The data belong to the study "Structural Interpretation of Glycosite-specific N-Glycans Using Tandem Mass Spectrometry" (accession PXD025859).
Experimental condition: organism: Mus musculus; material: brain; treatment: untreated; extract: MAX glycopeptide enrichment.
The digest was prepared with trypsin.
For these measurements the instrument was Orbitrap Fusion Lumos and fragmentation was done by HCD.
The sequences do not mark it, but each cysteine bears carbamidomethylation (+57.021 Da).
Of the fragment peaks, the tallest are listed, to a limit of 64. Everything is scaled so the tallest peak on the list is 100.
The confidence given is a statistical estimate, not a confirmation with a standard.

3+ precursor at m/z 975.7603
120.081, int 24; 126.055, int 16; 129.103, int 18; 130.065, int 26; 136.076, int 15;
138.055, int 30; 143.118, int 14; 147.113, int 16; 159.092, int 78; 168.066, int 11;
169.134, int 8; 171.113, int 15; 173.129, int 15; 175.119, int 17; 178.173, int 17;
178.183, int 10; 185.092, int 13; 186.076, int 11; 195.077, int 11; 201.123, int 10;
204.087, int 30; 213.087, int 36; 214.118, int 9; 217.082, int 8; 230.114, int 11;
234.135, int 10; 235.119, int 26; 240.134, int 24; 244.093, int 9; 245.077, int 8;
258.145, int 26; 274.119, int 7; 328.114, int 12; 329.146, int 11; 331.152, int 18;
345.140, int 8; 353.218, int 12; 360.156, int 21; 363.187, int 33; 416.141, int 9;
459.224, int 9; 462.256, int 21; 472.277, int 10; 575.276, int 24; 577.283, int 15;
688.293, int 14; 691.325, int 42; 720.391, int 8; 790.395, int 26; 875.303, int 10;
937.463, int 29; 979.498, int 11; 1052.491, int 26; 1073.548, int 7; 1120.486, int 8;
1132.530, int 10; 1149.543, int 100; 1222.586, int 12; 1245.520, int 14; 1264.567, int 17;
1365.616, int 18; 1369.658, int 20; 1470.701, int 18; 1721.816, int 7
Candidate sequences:
1. AVSITQDDGGADDWETDPDFVNDVSEK [99%]
Mods: none
Chemical formula: C123H181N31O52
Monoisotopic mass: 2924.2472 Da
Precursor mass error: +4.1 ppm
Explained intensity: 68%
Bonds covered: 15 of 26
Protein: Src substrate cortactin (Cttn, Q60598)
Location: 9-35
Precursor neutral mass: 2924.259 Da
Termini: one end was not made by the enzyme
Peak labels: 147.113 y1; 363.187 y3; 462.256 y4; 577.283 y5; 691.325 y6; 790.395 y7; 937.463 y8; 1052.491 y9; 1149.543 y10; 575.276 y10++; 1264.567 y11; 1365.616 y12; 171.113 b2; 258.145 b3; 472.277 b5; 1245.520 b13; 129.103 y1-H2O; 240.134 b3-H2O; 353.218 b4-H2O; 143.118 a2; 173.129 internal-SI-CO; 185.092 internal-DP-CO; 201.123 internal-SI; 213.087 internal-DP; 214.118 internal-VN; 217.082 internal-TD; 230.114 internal-TQ; 244.093 internal-QD; 328.114 internal-DPD; 329.146 internal-VND; 345.140 internal-TQD; 360.156 internal-PDF; 416.141 internal-QDDG; 459.224 internal-PDFV; 688.293 internal-PDFVND; 120.081 imm F; 159.092 imm W